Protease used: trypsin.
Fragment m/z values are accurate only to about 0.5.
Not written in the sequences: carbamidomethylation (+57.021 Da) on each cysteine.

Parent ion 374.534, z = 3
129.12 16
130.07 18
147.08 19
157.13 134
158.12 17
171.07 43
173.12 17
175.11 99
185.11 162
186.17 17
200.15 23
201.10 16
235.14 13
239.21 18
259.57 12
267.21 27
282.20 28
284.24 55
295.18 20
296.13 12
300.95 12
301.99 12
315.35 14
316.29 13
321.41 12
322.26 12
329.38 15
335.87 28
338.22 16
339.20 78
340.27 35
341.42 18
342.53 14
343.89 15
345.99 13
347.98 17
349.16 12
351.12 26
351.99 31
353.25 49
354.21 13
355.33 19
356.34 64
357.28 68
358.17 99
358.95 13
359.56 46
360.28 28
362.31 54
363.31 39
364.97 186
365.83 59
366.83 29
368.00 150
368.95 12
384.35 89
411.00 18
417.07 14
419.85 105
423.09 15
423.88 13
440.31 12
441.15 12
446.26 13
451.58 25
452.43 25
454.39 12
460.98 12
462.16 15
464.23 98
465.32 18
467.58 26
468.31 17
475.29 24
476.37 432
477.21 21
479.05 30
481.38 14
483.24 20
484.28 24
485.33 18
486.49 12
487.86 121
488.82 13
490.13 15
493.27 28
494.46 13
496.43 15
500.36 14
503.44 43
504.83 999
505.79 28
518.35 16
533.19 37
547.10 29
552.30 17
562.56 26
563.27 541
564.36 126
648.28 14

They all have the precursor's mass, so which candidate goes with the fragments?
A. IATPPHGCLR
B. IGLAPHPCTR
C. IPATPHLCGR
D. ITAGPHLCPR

Final answer: B, IGLAPHPCTR.

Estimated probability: 99%
Matched peaks:
157.13  y1-H2O
171.07  b2
175.11  y1
284.24  b3
384.35  y6^2
419.85  y7^2
476.37  y8^2
504.83  y9^2
533.19  y4